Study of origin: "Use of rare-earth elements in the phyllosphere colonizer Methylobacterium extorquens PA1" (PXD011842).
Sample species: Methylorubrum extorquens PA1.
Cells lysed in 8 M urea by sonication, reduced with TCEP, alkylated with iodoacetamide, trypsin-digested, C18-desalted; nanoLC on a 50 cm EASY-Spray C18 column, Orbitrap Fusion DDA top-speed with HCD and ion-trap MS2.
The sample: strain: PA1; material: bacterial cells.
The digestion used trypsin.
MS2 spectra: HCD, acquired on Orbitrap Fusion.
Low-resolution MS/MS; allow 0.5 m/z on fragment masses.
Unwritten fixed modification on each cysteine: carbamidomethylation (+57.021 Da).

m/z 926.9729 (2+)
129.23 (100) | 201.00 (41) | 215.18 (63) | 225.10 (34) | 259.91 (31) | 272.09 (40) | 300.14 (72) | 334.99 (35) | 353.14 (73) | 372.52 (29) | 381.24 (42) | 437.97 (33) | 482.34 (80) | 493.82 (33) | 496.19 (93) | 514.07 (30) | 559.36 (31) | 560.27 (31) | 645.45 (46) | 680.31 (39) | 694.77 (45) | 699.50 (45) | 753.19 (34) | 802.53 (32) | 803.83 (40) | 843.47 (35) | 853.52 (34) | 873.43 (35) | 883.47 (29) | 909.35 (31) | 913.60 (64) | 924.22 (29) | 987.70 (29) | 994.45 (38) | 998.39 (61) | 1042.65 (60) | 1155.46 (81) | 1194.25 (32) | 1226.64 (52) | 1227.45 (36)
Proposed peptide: ELGVDIALECTGIFTSK - 0.99
Molecular formula: C81H133N19O28S; Error: +1.3 ppm; Matched intensity: 51%; Backbone bonds with an ion: 8 of 16; Observed mass: 1851.931 Da
Ions assigned:
ion	m/z
y1-H2O+	129.23
a2+	215.18
b2-H2O+	225.10
a3+	272.09
b3+	300.14
y3+	334.99
b4-H2O+	381.24
y4+	482.34
b5-H2O+	496.19
b5+	514.07
b7-H2O+	680.31
y8+	913.60
y9+	1042.65
y10+	1155.46
y11+	1226.64
y11+ isotope	1227.45